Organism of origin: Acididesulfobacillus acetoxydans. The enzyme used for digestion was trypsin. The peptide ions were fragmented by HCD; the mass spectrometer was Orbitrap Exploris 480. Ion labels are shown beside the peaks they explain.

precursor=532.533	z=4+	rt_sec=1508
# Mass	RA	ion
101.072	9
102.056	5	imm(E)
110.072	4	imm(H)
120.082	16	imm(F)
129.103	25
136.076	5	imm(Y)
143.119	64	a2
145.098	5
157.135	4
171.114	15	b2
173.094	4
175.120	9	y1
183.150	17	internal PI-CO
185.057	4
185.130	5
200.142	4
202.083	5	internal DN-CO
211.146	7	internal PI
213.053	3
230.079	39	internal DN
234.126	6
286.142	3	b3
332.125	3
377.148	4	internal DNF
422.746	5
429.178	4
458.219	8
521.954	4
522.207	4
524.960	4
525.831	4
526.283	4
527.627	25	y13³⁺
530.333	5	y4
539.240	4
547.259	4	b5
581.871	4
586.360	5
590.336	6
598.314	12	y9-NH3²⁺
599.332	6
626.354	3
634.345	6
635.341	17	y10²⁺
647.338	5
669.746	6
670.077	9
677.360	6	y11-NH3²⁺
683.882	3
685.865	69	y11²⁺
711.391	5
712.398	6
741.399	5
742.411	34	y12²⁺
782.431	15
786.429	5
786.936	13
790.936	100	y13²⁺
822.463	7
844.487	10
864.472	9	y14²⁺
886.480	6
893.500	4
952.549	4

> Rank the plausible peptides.
AVDNFPITGYRPHEELIR (very high, 99%)

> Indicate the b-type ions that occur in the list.
b2, b3 and b5.